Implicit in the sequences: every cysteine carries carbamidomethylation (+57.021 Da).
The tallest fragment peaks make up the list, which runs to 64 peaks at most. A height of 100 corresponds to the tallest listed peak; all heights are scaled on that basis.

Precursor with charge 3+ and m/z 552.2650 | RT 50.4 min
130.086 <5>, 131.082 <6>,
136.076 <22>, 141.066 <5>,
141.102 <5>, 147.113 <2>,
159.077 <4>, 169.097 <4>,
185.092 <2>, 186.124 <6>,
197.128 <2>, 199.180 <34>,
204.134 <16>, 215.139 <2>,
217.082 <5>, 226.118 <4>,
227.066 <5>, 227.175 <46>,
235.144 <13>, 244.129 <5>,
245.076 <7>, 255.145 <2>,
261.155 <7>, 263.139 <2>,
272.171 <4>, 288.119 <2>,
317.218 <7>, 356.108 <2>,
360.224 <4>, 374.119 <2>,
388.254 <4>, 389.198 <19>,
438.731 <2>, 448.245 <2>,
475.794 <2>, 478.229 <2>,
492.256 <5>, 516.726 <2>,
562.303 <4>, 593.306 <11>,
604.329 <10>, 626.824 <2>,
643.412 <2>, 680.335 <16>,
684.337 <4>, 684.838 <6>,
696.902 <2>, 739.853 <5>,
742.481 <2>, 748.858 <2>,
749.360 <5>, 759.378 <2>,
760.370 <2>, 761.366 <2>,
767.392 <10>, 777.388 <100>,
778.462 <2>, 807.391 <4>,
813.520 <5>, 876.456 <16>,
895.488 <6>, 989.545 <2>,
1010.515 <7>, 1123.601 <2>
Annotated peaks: none made
Peptide matches: no peptide assigned
Neutral mass: 1653.773 Da

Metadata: Taxon: Mus musculus. Conditions of this sample: material: soleus muscle fiber sarcoplasm, laser-microdissected; extract: tryptic digest. The proteins underwent trypsin digestion. Source instrument: Q Exactive.